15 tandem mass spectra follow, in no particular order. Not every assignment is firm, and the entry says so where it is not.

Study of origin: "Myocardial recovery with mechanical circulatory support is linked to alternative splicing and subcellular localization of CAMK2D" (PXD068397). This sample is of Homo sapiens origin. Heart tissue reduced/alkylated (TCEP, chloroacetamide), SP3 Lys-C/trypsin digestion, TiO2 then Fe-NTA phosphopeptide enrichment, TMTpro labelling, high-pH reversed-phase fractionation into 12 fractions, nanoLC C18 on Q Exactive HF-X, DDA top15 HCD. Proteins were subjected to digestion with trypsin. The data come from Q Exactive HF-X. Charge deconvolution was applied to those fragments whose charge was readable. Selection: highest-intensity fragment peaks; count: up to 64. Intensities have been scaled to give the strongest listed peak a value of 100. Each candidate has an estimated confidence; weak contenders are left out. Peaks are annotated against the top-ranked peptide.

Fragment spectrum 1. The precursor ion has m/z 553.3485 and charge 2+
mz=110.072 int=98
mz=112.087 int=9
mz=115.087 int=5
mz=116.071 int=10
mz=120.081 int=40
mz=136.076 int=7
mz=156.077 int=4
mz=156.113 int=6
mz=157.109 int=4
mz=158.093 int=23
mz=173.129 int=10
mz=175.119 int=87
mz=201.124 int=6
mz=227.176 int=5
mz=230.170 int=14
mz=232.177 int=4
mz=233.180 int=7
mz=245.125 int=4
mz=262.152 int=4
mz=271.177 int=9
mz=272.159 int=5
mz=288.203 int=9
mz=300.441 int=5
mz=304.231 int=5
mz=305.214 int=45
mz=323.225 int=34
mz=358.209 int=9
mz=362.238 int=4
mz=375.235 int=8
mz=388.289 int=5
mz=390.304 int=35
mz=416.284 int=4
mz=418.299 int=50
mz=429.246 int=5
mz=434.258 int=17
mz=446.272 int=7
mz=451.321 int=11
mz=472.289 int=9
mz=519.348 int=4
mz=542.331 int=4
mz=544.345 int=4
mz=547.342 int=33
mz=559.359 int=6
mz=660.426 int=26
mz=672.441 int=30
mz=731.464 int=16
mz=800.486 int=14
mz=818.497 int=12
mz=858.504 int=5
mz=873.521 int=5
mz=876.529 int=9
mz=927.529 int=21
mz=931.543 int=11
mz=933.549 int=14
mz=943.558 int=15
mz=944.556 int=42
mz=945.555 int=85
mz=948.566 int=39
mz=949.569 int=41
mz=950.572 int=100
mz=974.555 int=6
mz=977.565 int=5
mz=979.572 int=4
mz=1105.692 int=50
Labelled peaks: {"y1 +R": 175.119, "y2 +L": 288.203, "y3 +S": 375.235, "y4 +A": 446.272, "y5 +L": 559.359, "y6 +L": 672.441, "b1 +[TMTpro]-E": 434.258, "b2 +L": 547.342, "b3 +L": 660.426, "b4 +A": 731.464, "b5 +S": 818.497, "y1-H2O": 157.109, "y1-NH3": 158.093, "y2-NH3": 271.177, "y3-NH3": 358.209, "y4-NH3": 429.246, "y5-NH3": 542.331, "b5-H2O": 800.486, "a2": 519.348, "precursor-H2O 2+": 544.345, "precursor": 1105.692, "internal LAS": 272.159, "imm(R-NH3)": 112.087, "whole tag": 305.214}
Call: [TMTpro]-ELLASLR
ID confidence: 90%
Calculated monoisotopic mass: 1104.6827 Da | Intensity explained: 36% | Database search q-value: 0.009 | Protein match: FAS-associated death domain protein (FADD, Q13158) | Protein positions: 65-71 | Precursor neutral mass: 1104.682 Da | Stretches of unproven order: none

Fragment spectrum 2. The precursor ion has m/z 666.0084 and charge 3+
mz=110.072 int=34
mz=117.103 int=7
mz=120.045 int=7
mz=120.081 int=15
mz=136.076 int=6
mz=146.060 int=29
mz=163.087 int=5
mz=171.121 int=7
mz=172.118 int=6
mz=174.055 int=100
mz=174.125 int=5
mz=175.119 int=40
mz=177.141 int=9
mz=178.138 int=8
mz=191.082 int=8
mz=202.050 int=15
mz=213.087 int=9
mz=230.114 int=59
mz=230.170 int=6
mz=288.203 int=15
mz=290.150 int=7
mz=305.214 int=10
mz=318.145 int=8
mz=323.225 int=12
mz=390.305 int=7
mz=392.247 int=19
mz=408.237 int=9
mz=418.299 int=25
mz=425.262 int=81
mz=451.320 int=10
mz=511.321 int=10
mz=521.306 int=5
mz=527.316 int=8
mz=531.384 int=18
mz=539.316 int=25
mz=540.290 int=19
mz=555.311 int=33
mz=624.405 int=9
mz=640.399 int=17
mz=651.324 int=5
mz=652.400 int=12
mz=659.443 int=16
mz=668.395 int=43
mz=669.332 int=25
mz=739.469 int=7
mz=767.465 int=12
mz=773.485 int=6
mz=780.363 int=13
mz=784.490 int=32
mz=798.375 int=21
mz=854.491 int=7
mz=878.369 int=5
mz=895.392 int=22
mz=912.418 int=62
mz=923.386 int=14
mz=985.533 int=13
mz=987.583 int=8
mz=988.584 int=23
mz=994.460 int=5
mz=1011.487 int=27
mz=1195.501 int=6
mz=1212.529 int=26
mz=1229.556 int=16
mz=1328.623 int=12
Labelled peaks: no assignments
Call: no reliable match
Precursor neutral mass: 1995.003 Da

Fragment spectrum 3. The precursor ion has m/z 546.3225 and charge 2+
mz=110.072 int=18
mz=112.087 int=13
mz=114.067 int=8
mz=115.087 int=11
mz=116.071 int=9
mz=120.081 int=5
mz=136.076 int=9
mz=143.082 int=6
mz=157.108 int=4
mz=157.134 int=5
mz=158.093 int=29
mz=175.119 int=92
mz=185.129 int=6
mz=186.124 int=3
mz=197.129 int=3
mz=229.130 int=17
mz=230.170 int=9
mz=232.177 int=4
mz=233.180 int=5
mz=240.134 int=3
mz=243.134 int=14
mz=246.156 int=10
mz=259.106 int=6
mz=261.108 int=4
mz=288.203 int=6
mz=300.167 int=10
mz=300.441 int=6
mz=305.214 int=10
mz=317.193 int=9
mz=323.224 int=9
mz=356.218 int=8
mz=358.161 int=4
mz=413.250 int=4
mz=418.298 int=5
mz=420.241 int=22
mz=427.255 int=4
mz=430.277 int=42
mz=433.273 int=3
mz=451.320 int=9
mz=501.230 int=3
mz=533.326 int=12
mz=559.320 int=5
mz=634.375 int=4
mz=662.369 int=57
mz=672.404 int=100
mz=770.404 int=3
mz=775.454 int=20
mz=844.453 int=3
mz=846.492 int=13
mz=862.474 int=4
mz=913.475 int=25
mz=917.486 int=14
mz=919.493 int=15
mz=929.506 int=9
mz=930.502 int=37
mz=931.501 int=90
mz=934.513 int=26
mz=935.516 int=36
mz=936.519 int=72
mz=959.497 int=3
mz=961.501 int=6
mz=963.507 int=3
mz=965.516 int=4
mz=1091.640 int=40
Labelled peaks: {"y1 +R": 175.119, "y2 +A": 246.156, "y3 +A": 317.193, "y4 +L": 430.277, "y5 +E": 559.320, "y6 +L": 672.404, "b1 +[TMTpro]-D": 420.241, "b2 +L": 533.326, "b3 +E": 662.369, "b4 +L": 775.454, "b5 +A": 846.492, "y1-H2O": 157.108, "y1-NH3": 158.093, "y2-NH3": 229.130, "y3-NH3": 300.167, "y4-NH3": 413.250, "a3": 634.375, "precursor": 1091.640, "internal AA-CO": 115.087, "internal AA": 143.082, "internal LA-CO": 157.134, "internal LA": 185.129, "internal LE": 243.134, "internal LEL": 356.218, "internal LELA": 427.255, "imm(R-NH3)": 112.087, "whole tag": 305.214}
Call: [TMTpro]-DLELAAR
ID confidence: 90%
Calculated monoisotopic mass: 1090.6307 Da | Intensity explained: 54% | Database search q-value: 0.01 | Precursor neutral mass: 1090.630 Da | Stretches of unproven order: none

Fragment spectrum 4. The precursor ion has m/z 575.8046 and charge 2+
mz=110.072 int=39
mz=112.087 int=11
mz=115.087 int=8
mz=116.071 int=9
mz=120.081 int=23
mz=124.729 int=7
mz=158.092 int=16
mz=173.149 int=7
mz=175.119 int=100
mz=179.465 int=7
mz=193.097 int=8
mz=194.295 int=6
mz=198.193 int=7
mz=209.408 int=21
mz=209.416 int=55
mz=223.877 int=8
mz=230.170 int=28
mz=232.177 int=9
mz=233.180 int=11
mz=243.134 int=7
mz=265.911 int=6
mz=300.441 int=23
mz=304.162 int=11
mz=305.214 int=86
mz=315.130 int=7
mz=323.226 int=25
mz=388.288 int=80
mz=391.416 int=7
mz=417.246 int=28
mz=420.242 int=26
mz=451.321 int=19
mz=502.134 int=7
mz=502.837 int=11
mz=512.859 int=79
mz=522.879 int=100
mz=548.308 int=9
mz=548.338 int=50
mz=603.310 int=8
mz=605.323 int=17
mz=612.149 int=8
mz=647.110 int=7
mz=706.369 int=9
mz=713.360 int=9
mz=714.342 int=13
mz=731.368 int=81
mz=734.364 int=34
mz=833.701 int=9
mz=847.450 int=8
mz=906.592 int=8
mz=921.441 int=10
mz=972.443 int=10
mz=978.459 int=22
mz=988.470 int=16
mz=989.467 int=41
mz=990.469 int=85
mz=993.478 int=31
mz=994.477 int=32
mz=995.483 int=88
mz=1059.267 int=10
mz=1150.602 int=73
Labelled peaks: {"y1 +R": 175.119, "y2 +E": 304.162, "y3 +L": 417.246, "y5 +GE": 603.310, "y6 +Q": 731.368, "b1 +[TMTpro]-D": 420.242, "b3 +QG": 605.323, "b4 +E": 734.364, "b5 +L": 847.450, "y1-NH3": 158.092, "y6-H2O": 713.360, "y6-NH3": 714.342, "a4": 706.369, "precursor": 1150.602, "internal QGE": 315.130, "imm(R-NH3)": 112.087, "whole tag": 305.214}
Call: [TMTpro]-DQGELER
ID confidence: 90%
Calculated monoisotopic mass: 1149.5951 Da | Intensity explained: 34% | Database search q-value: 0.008 | Protein match: Myosin-9 (MYH9, P35579) | Protein positions: 203-209 | Precursor neutral mass: 1149.595 Da | Stretches of unproven order: none

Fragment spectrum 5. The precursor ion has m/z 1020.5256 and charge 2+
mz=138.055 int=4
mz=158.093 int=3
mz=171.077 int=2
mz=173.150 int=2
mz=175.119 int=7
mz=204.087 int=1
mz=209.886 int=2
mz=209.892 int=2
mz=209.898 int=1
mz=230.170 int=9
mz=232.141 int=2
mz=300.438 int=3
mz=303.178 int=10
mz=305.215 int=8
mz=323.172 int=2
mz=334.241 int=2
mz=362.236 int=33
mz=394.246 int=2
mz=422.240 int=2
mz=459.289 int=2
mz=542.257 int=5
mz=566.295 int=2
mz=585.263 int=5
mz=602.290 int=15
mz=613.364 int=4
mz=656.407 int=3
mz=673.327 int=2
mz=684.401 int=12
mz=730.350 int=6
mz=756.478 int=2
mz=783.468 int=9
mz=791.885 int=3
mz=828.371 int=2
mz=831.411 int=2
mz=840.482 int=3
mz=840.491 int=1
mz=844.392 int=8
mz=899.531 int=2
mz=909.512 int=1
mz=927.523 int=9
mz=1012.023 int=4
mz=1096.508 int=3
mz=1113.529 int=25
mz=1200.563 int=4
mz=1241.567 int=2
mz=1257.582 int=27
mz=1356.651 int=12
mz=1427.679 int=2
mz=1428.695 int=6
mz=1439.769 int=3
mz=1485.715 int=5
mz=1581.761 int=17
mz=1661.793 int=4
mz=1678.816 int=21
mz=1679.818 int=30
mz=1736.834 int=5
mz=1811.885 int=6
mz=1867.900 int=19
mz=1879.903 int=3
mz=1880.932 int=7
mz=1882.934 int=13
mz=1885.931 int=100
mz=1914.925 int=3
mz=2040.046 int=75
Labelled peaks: no assignments
Call: unknown
Precursor neutral mass: 2039.037 Da

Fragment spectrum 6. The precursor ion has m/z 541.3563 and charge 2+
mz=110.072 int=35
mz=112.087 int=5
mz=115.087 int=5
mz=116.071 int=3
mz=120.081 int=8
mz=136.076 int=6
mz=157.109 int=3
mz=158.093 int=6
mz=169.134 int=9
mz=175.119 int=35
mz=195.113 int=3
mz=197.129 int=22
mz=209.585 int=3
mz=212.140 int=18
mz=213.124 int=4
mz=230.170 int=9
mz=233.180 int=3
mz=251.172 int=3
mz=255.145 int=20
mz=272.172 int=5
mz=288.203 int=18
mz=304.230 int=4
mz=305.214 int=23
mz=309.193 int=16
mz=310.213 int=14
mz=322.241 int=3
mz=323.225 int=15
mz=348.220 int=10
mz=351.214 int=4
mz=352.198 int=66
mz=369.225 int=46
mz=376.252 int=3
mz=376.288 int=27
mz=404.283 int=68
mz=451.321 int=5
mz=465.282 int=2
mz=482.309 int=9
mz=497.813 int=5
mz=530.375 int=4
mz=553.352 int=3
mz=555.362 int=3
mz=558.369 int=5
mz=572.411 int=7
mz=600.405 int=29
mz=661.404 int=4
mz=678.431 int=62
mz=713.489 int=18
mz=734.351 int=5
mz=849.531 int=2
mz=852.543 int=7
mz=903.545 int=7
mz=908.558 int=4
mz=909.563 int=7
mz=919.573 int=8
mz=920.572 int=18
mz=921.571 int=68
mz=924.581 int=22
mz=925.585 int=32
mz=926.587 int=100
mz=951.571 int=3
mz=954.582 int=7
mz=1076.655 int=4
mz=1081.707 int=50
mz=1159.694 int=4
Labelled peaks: {"y1 +R": 175.119, "y2 +P": 272.172, "y3 +P": 369.225, "y4 +I": 482.309, "y6 +PV": 678.431, "b1 +[TMTpro]-V": 404.283, "b3 +PV": 600.405, "b4 +I": 713.489, "y1-H2O": 157.109, "y1-NH3": 158.093, "y2-NH3": 255.145, "y3-H2O": 351.214, "y3-NH3": 352.198, "y4-NH3": 465.282, "y6-NH3": 661.404, "a1": 376.288, "a3": 572.411, "precursor": 1081.707, "internal PVI": 310.213, "imm(R-NH3)": 112.087, "whole tag": 305.214}
Call: [TMTpro]-VPVIPPR
ID confidence: 75%
Next best: other - 25%
Precursor neutral mass: 1080.698 Da

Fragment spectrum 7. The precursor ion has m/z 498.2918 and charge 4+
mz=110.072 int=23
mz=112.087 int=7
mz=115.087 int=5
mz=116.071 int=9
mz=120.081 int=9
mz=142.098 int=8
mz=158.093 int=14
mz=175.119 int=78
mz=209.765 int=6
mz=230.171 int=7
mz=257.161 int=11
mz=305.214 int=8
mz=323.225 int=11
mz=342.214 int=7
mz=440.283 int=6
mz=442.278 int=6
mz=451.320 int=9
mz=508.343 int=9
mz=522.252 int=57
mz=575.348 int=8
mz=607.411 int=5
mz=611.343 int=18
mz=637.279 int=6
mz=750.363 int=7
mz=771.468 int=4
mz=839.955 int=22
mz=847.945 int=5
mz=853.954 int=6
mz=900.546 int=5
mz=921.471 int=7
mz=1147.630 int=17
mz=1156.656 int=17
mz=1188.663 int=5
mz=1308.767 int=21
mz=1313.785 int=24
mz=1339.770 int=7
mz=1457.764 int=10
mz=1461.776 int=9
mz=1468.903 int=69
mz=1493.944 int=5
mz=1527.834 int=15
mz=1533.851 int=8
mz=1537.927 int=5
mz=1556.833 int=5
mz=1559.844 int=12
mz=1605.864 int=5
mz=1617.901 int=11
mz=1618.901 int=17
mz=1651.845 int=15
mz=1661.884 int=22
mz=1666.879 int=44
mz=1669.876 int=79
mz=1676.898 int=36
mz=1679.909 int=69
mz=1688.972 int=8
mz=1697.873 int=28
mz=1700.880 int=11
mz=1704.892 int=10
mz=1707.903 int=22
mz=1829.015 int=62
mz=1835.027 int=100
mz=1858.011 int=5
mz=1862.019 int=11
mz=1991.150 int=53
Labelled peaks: no assignments
Call: unidentified
Precursor neutral mass: 1989.138 Da

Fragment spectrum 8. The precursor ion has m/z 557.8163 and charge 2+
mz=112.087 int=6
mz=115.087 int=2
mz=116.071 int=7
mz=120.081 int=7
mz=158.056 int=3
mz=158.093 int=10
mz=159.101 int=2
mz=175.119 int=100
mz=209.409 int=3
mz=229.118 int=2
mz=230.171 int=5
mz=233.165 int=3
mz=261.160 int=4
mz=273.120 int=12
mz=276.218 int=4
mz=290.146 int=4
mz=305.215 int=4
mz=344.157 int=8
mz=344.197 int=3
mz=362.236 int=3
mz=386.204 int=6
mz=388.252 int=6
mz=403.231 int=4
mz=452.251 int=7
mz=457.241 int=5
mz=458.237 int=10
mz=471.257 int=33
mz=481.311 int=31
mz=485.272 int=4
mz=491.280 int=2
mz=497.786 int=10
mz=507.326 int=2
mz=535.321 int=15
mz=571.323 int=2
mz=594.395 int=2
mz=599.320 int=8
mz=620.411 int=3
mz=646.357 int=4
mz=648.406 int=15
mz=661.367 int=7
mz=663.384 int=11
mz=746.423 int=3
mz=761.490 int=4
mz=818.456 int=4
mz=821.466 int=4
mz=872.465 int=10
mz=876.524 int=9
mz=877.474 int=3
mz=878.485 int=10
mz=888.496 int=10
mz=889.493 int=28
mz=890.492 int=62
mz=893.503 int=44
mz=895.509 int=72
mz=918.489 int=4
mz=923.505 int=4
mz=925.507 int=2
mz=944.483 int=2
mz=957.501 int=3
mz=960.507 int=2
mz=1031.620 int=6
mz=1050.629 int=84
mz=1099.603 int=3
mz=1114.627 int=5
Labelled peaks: no assignments
Call: no peptide assigned
Precursor neutral mass: 1113.618 Da

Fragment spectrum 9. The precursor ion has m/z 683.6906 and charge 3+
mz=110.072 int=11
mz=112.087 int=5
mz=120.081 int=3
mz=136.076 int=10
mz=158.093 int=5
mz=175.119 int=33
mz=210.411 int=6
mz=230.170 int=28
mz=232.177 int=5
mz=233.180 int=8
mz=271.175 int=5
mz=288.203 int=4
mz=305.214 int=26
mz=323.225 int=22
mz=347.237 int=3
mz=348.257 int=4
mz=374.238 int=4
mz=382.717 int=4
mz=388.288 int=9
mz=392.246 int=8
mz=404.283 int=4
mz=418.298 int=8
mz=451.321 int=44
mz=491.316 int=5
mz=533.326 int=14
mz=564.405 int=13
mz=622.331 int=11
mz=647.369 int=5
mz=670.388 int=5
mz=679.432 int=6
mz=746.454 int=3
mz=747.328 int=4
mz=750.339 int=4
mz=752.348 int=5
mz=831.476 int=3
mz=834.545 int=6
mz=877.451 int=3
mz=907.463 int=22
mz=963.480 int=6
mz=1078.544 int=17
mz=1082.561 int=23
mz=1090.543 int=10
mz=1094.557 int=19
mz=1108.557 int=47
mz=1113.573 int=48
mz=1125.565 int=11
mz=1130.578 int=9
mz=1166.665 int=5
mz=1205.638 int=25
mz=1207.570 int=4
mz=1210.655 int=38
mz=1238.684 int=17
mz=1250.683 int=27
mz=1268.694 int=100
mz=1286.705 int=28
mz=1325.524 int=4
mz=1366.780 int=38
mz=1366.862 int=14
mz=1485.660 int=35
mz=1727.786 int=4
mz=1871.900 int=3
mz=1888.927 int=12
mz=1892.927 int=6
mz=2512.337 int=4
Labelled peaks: {"y1 +K[TMTpro]": 451.321, "y2 +I": 564.405, "y3 +D": 679.432, "b5": 907.463, "b8 +GEN": 1207.570, "b10 +YD": 1485.660, "imm(R-NH3)": 112.087, "imm(Y)": 136.076, "whole tag": 305.214}
Call: [TMTpro]-MRAEDGENYDIK[TMTpro]
ID confidence: 75%
Next best: other - 25%
Precursor neutral mass: 2048.050 Da

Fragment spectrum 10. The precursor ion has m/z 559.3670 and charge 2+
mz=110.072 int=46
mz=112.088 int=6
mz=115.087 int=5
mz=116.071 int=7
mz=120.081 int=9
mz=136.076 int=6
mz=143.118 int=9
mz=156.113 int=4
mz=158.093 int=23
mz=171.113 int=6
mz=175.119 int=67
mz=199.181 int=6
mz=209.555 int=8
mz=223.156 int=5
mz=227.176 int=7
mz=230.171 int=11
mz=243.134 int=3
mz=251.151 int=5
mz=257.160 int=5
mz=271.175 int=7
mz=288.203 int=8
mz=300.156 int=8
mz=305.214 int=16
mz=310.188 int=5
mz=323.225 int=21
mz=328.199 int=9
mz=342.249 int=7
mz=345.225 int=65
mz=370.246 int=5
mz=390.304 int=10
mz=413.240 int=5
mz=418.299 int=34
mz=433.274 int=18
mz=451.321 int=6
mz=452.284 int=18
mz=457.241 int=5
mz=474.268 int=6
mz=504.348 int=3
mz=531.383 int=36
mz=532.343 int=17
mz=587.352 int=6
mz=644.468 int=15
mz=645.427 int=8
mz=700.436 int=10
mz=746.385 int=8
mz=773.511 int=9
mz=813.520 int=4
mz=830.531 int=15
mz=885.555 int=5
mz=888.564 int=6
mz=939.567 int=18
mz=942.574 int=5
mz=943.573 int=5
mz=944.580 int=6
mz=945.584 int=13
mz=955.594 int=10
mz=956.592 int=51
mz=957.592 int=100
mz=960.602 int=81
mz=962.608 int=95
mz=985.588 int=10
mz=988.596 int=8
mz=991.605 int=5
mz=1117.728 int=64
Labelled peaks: {"y1 +R": 175.119, "y2 +I": 288.203, "y3 +G": 345.225, "y4 +E": 474.268, "y5 +I": 587.352, "y6 +I": 700.436, "b1 +[TMTpro]-L": 418.299, "b2 +I": 531.383, "b3 +I": 644.468, "b4 +E": 773.511, "b5 +G": 830.531, "y1-NH3": 158.093, "y2-NH3": 271.175, "y3-NH3": 328.199, "y4-NH3": 457.241, "a1": 390.304, "precursor": 1117.728, "internal IEG": 300.156, "internal IIEG": 413.240, "imm(R-NH3)": 112.088, "whole tag": 305.214}
Call: [TMTpro]-LIIEGIR
ID confidence: 80%
Next best: [TMTpro]-LLIEGLR - 10%
I/L variants: identical fragment masses.
Precursor neutral mass: 1116.719 Da

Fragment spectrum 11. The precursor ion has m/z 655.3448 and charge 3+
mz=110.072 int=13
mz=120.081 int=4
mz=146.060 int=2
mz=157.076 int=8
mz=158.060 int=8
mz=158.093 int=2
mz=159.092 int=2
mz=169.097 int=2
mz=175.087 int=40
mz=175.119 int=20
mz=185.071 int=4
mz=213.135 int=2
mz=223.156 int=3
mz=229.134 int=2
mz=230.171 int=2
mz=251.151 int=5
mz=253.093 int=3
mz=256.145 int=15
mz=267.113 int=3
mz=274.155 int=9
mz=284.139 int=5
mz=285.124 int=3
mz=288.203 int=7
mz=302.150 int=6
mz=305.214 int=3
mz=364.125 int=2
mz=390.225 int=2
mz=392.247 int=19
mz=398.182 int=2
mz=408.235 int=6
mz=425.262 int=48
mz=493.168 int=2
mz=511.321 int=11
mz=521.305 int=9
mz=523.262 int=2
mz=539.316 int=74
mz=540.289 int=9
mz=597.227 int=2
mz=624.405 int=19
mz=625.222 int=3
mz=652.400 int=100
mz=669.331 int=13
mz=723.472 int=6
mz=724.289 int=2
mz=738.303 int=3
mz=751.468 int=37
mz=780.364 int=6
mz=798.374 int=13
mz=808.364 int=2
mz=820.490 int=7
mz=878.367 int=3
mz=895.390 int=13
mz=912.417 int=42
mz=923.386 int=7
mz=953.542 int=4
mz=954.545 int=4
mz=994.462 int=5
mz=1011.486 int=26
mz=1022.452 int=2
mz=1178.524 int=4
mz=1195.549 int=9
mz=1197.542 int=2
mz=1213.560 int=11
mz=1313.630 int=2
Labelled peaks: no assignments
Call: no confident match
Precursor neutral mass: 1963.013 Da

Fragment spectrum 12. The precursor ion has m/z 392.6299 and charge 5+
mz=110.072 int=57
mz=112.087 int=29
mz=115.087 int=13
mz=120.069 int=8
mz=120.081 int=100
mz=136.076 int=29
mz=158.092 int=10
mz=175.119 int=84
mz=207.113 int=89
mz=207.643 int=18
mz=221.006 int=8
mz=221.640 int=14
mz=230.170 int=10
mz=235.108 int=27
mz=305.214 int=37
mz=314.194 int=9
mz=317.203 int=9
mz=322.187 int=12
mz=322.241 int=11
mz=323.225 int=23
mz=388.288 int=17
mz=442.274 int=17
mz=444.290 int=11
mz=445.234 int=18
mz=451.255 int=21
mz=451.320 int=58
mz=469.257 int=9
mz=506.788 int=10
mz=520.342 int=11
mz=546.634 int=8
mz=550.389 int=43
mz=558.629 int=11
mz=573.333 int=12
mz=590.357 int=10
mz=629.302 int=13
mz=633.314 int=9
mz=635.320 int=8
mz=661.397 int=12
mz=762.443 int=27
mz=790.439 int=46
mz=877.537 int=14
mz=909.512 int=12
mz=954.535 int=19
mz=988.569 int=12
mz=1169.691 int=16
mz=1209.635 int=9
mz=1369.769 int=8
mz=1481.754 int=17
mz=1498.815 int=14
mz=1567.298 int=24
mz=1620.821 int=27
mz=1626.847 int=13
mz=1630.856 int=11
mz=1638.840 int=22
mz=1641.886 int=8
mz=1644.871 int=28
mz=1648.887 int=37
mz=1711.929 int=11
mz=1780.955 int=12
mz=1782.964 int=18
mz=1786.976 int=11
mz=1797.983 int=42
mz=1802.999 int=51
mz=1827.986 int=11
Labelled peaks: no assignments
Call: no peptide assigned
Precursor neutral mass: 1958.113 Da

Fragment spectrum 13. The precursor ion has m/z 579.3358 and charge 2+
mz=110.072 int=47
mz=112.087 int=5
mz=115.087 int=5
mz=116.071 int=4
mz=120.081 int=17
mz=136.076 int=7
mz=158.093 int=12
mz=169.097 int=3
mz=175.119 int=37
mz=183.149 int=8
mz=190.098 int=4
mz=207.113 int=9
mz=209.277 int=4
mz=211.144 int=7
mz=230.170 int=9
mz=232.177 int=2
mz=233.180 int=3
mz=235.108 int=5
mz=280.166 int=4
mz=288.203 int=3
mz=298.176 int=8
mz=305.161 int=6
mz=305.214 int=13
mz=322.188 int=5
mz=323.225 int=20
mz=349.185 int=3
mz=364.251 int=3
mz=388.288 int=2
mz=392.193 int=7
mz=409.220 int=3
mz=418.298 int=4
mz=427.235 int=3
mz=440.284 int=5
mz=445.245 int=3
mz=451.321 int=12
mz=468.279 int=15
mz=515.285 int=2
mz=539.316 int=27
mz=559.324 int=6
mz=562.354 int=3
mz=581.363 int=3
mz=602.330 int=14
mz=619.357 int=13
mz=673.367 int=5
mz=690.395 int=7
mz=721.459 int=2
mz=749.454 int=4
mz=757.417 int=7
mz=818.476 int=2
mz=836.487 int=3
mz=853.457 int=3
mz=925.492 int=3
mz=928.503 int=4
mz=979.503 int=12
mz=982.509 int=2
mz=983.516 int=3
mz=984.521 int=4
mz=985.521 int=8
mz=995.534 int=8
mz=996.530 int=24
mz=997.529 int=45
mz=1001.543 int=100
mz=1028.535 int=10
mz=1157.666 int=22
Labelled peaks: {"y1 +R": 175.119, "y2 +F": 322.188, "y3 +S": 409.220, "y5 +PL": 619.357, "y6 +A": 690.395, "b1 +[TMTpro]-Y": 468.279, "b2 +A": 539.316, "b4 +PL": 749.454, "b5 +S": 836.487, "y1-NH3": 158.093, "y2-NH3": 305.161, "y3-NH3": 392.193, "y5-NH3": 602.330, "y6-NH3": 673.367, "b5-H2O": 818.476, "a1": 440.284, "a4": 721.459, "precursor": 1157.666, "internal PLS-H2O": 280.166, "internal PLS": 298.176, "internal PLSF": 445.245, "imm(R-NH3)": 112.087, "imm(F)": 120.081, "imm(Y)": 136.076, "whole tag": 305.214}
Call: [TMTpro]-YAPLSFR
ID confidence: 70%
Next best: other - 30%
Precursor neutral mass: 1156.657 Da

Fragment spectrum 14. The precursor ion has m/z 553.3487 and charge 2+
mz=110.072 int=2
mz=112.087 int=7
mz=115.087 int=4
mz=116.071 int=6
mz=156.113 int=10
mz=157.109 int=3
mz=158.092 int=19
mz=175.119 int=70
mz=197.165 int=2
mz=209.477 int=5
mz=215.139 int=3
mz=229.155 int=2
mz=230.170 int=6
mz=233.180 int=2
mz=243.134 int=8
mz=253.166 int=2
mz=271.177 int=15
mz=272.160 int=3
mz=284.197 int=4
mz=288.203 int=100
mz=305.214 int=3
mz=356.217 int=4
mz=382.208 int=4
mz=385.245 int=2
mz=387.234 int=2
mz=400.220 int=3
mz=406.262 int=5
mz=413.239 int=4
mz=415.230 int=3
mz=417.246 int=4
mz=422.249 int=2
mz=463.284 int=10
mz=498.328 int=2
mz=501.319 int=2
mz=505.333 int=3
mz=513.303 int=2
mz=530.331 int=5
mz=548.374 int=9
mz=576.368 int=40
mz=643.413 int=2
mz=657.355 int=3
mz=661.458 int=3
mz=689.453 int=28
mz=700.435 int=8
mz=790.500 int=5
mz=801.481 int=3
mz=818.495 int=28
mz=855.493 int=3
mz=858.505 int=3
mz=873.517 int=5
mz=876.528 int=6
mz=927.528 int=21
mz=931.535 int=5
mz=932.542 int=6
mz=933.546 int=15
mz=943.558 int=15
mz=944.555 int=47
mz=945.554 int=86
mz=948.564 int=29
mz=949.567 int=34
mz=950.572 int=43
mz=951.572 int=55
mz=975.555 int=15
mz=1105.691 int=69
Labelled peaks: {"y1 +R": 175.119, "y2 +L": 288.203, "y3 +E": 417.246, "y4 +L": 530.331, "y5 +L": 643.413, "y6 +G": 700.435, "b1 +[TMTpro]-T": 406.262, "b2 +G": 463.284, "b3 +L": 576.368, "b4 +L": 689.453, "b5 +E": 818.495, "y1-H2O": 157.109, "y1-NH3": 158.092, "y2-NH3": 271.177, "y3-NH3": 400.220, "y4-NH3": 513.303, "a3": 548.374, "a4": 661.458, "a5": 790.500, "precursor": 1105.691, "internal GLL": 284.197, "internal LLE": 356.217, "internal GLLE": 413.239, "imm(R-NH3)": 112.087, "whole tag": 305.214}
Call: [TMTpro]-TGLLELR
ID confidence: 80%
Next best: [TMTpro]-TGILELR - 10%
I/L variants: identical fragment masses.
Precursor neutral mass: 1104.683 Da

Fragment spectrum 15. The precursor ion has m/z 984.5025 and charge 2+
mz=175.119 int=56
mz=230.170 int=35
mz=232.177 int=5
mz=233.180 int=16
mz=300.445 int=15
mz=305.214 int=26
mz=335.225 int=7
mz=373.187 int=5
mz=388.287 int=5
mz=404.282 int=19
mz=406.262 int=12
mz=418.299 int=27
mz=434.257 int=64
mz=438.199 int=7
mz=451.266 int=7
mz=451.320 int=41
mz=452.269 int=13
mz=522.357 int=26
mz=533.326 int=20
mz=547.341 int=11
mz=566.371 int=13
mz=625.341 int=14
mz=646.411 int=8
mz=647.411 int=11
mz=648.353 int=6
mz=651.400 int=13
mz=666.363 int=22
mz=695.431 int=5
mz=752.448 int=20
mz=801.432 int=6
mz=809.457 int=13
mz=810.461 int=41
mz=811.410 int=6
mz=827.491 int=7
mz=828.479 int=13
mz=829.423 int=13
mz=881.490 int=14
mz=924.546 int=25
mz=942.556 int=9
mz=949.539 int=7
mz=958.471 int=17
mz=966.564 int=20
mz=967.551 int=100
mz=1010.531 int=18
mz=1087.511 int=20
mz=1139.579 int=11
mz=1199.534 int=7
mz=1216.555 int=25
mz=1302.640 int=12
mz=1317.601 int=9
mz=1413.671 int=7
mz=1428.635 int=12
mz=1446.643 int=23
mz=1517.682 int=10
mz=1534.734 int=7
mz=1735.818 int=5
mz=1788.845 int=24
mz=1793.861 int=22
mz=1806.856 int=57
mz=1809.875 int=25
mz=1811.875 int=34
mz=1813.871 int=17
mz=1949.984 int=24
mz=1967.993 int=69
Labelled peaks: no assignments
Call: unassigned
Precursor neutral mass: 1966.990 Da